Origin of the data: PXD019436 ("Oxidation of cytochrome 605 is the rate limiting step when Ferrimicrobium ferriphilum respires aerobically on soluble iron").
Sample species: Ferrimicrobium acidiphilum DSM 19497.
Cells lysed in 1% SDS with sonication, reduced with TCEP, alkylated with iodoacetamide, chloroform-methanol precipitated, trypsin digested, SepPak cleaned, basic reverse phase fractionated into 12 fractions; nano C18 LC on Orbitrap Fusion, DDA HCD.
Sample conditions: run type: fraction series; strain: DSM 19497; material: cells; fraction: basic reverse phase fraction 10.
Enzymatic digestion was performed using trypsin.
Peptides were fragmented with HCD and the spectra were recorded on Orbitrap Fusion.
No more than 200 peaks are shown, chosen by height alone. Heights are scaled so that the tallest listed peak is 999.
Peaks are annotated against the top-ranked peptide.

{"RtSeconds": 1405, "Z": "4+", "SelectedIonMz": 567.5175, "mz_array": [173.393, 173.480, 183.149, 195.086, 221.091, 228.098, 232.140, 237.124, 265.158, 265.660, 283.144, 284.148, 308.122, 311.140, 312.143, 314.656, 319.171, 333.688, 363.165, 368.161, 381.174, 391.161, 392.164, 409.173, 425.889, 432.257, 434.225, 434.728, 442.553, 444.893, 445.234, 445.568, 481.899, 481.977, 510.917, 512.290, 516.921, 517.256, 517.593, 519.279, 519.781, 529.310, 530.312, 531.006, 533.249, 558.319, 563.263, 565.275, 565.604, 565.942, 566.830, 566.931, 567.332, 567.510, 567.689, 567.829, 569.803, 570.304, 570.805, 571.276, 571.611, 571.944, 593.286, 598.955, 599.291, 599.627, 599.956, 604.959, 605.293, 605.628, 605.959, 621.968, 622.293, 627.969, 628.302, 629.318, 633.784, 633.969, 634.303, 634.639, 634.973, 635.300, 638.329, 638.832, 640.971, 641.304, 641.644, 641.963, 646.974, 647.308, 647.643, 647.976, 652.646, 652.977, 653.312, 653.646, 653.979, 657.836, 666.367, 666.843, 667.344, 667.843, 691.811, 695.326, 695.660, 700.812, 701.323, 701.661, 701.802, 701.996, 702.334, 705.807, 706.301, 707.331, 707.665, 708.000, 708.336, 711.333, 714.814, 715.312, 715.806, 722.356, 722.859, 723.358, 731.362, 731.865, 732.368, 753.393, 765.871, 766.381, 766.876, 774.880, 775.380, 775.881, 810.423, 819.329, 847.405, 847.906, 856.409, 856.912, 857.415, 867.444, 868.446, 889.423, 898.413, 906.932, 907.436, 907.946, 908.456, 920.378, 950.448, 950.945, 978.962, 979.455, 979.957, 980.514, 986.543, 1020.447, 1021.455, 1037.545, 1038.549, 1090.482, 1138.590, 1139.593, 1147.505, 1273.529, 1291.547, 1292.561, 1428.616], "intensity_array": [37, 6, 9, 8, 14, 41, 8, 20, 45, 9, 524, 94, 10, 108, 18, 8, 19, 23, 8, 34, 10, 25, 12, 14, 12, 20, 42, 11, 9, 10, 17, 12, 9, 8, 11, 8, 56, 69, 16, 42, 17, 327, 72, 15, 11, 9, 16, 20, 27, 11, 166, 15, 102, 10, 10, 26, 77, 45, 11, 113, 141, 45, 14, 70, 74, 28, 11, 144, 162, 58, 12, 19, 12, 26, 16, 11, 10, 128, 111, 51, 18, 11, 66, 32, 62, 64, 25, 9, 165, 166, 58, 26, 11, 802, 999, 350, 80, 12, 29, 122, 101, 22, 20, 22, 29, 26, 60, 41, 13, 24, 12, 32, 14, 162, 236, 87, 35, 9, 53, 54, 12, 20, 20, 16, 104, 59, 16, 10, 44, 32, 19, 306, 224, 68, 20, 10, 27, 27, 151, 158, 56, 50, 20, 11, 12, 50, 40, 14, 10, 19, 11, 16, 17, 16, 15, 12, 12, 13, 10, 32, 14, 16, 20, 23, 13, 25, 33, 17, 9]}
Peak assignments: 232.140 = y(2)+, 319.171 = y(3)+, 432.257 = y(4)+, 529.310 = y(5)+, 265.158 = y(5)++, 666.367 = y(6)+, 333.688 = y(6)++, 753.393 = y(7)+, 810.423 = y(8)+, 867.444 = y(9)+, 434.225 = y(9)++, 1037.545 = y(11)+, 519.279 = y(11)++, 1138.590 = y(12)+, 569.803 = y(12)++, 638.329 = y(13)++, 425.889 = y(13)+++, 666.843 = y(14)++, 444.893 = y(14)+++, 731.362 = y(15)++, 774.880 = y(16)++, 516.921 = y(16)+++, 856.409 = y(17)++, 571.276 = y(17)+++, 906.932 = y(18)++, 604.959 = y(18)+++, 950.448 = y(19)++, 633.969 = y(19)+++, 978.962 = y(20)++, 652.977 = y(20)+++, 707.331 = y(21)+++, 311.140 = b(2)+, 368.161 = b(3)+, 700.812 = b(13)++, 629.318 = y(13)-H2O++, 657.836 = y(14)-H2O++, 722.356 = y(15)-H2O++, 722.859 = y(15)-NH3++, 765.871 = y(16)-H2O++, 847.405 = y(17)-H2O++, 898.413 = y(18)-NH3++, 691.811 = b(13)-H2O++, 283.144 = a(2)+, 563.263 = prec-NH3++++, 195.086 = internal-GH, 221.091 = internal-YG, 308.122 = internal-YGS, 409.173 = internal-YGST, 265.660 = y(5)++ M+1, 284.148 = a(2)+ M+1, 312.143 = b(2)+ M+1, 434.728 = y(9)++ M+1, 517.256 = y(16)+++ M+1, 517.593 = y(16)+++ M+2, 519.781 = y(11)++ M+1, 530.312 = y(5)+ M+1, 570.304 = y(12)++ M+1, 570.805 = y(12)++ M+2, 571.611 = y(17)+++ M+1, 571.944 = y(17)+++ M+2, 605.293 = y(18)+++ M+1, 605.628 = y(18)+++ M+2, 605.959 = y(18)+++ M+3, 634.303 = y(19)+++ M+1, 634.639 = y(19)+++ M+2, 634.973 = y(19)+++ M+3, 638.832 = y(13)++ M+1, 653.312 = y(20)+++ M+1, 653.646 = y(20)+++ M+2, 653.979 = y(20)+++ M+3, 667.344 = y(14)++ M+1, 667.843 = y(14)++ M+2, 707.665 = y(21)+++ M+1, 708.000 = y(21)+++ M+2, 708.336 = y(21)+++ M+3, 723.358 = y(15)-NH3++ M+1, 731.865 = y(15)++ M+1, 732.368 = y(15)++ M+2, 775.380 = y(16)++ M+1, 775.881 = y(16)++ M+2, 847.906 = y(17)-H2O++ M+1, 856.912 = y(17)++ M+1, 857.415 = y(17)++ M+2, 868.446 = y(9)+ M+1, 907.436 = y(18)++ M+1, 950.945 = y(19)++ M+1, 979.455 = y(20)++ M+1, 979.957 = y(20)++ M+2, 1038.549 = y(11)+ M+1, 1139.593 = y(12)+ M+1
Rank 1: FYGSTYSQ[Deamidated]GHTGLGGSHPISGR (99%)
Modified residues: deamidation on Q8
Molecular formula: C99H143N29O33
Precursor error: +0.3 ppm
Intensity explained: 78%
Source protein: SCP domain-containing protein (FEAC_26540, A0A0D8FR53)
Position in protein: 237-258
Order taken from the database: G12-L13, G21-R22